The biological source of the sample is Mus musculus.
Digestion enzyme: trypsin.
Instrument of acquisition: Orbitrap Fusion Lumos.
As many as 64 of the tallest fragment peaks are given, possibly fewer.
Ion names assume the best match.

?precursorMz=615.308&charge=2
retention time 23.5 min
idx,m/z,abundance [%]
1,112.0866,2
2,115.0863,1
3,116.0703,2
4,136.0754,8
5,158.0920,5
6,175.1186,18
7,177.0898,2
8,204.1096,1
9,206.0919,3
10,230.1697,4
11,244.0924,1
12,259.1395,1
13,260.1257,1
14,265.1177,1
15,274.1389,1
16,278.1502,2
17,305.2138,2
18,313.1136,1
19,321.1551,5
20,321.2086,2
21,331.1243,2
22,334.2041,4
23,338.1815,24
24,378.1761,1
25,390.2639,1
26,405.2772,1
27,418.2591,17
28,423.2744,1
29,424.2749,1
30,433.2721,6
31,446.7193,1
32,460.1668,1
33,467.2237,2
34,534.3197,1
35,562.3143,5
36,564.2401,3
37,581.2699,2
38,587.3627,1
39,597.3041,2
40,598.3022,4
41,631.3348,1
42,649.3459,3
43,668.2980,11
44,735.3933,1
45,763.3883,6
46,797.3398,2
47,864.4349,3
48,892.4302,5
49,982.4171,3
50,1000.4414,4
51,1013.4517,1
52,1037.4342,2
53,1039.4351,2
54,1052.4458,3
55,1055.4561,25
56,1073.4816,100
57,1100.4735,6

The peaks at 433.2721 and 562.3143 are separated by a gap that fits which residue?
Here the gap is 129.0422, a match for glutamate (E) with its residue mass of 129.0426.

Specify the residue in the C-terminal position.
R, that is, arginine.

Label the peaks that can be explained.
338.18 [y2] | 175.12 [y1] | 668.30 [y5] | 136.08 [immonium Y] | 433.27 [b1] | 763.39 [b4] | 158.09 [y1-NH3] | 321.16 [y2-NH3] | 892.43 [b5] | 562.31 [b2] | 564.24 [y4-NH3] | 649.35 [b3] | 864.43 [a5] | 581.27 [y4] | 797.34 [y6] | 305.21 [cleaved tag] | 331.12 [int ESN] | 112.09 [immonium R-NH3] | 467.22 [y3] | 405.28 [a1] | 313.11 [int ESN-H2O] | 460.17 [int ESNE] | 631.33 [b3-H2O] | 735.39 [a4] | 534.32 [a2]

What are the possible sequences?
(+304.21)-QESNEYR - 0.99

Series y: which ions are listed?
y1, y2, y3, y4, y5 and y6.

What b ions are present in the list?
b1, b2, b3, b4 and b5.

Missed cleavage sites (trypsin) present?
The peptide contains none.

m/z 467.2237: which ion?
The signal at m/z 467.2237 is annotated y3: the last 3 residues (EYR), charge 1+.